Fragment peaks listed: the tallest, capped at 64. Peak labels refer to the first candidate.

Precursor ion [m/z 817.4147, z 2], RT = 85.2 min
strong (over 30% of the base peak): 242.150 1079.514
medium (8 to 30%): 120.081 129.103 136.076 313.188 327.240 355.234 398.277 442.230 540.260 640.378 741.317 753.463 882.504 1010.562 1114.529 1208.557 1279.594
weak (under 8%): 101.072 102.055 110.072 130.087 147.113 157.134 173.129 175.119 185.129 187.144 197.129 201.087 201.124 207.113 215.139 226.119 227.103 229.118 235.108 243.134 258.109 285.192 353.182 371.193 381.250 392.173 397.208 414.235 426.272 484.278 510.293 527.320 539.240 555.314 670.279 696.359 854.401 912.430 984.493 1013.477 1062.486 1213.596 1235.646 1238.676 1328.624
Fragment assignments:
* 175.119 = y1
* 392.173 = y3
* 539.240 = y4
* 670.279 = y5
* 741.317 = y6
* 854.401 = y7
* 1079.514 = y9
* 540.260 = y9^2
* 1208.557 = y10
* 1279.594 = y11
* 242.150 = b3
* 355.234 = b4
* 426.272 = b5
* 555.314 = b6
* 1062.486 = y9-NH3
* 101.072 = a2
* 327.240 = a4
* 398.277 = a5
* 527.320 = a6
* 157.134 = internal-LA-CO
* 185.129 = internal-LA
* 201.087 = internal-AE
* 226.119 = internal-PQ
* 227.103 = internal-EP
* 313.188 = internal-QIA
* 102.055 = imm E
* 120.081 = imm F
Suggested sequence: AGLLAEPQIAMFC[Carbamidomethyl]GR, firm, 99%
Modifications: carbamidomethylation on C13
Formula: C71H116N20O20S2
Mass error: +2.0 ppm
Backbone bonds with an ion: 10 of 14
Taxon: Homo sapiens
Precursor neutral mass: 1632.815 Da

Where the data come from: The sample originates from Homo sapiens. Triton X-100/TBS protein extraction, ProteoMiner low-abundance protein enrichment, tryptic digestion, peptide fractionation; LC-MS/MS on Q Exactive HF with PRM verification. Precursors were fragmented using HCD.